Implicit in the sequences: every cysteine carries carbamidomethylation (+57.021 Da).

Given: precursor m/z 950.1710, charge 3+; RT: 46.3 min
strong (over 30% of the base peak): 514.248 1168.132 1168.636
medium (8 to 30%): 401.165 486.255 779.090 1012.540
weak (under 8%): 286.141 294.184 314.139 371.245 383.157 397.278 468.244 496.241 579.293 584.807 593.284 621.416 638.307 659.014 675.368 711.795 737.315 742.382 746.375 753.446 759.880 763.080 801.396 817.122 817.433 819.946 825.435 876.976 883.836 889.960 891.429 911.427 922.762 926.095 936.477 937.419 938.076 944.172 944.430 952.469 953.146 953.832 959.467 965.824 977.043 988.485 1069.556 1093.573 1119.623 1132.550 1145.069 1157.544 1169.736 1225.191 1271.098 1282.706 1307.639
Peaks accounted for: y13^2 801.396, y17^2 1012.540, y20^2 1168.132, b3 286.141, b4 401.165, b5 514.248, b8 825.435, b4-H2O 383.157, b5-H2O 496.241, a5 486.255, p-H2O^3 944.172, y20^2+i 1168.636
Putative peptide: GIDDLPTIPVILSEWSDLKPENIQR
How sure: 90%
Mass error: -3.7 ppm | Bonds covered: 5 of 24 | Observed mass: 2847.491 Da | Order not shown by the fragments: G1-D3, P6-I8, P9-L12, S13-R25

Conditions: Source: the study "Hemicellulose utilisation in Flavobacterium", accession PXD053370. Sample from Flavobacterium sp. F52. Whole-cell proteomics of Flavobacterium strains grown on xyloglucan versus glucose as sole carbon source to identify the machinery for xyloglucan utilisation. Triplicate cultures were compared by label-free quantification, revealing an induced polysaccharide utilisation locus (XyGUL). Recorded for this sample: material: whole cells; medium: minimal A medium with glucose. The proteins were cleaved with trypsin. Run on Orbitrap Fusion.